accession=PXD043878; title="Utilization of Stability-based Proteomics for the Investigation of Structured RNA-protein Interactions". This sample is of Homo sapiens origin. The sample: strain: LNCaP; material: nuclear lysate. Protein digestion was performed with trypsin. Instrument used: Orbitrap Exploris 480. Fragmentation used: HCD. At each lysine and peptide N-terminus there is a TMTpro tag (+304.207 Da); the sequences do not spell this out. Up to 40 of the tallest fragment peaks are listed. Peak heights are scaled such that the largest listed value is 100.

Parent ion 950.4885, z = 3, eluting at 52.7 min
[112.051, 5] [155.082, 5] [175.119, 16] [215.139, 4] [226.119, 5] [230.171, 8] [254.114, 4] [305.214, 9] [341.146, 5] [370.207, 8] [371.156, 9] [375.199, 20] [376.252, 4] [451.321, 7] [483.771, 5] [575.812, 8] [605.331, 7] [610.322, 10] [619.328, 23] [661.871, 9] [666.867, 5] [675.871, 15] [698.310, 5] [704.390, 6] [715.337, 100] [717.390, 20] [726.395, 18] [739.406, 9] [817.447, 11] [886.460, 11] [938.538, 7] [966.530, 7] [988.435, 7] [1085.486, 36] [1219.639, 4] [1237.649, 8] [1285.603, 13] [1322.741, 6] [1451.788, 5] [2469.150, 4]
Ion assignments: 175.119 = y1+; 375.199 = y3+; 715.337 = y6+; 988.435 = y9+; 1085.486 = y10+; 1285.603 = y12+; 739.406 = b3+; 370.207 = b3++; 966.530 = b6+; 483.771 = b6++; 575.812 = b8++; 1237.649 = b9+; 619.328 = b9++; 675.871 = b10++; 1451.788 = b11+; 726.395 = b11++; 698.310 = y6-NH3+; 1219.639 = b9-H2O+; 610.322 = b9-H2O++; 666.867 = b10-H2O++; 717.390 = b11-H2O++; 817.447 = b13-H2O++; 938.538 = a6+; 155.082 = internal PG; 215.139 = internal IT; 226.119 = internal PQ; 341.146 = internal DPQ; 371.156 = internal PGTD; 305.214 = intact tag
Putative peptide: RYDVGAPSSITISLPGTDPQDAER
P(correct): 99%
Modifications: only the fixed ones; Bond coverage: 12 of 23; Protein: Transmembrane protein 115 (TMEM115, Q12893); Protein positions: 259-282; Protein's organism: Homo sapiens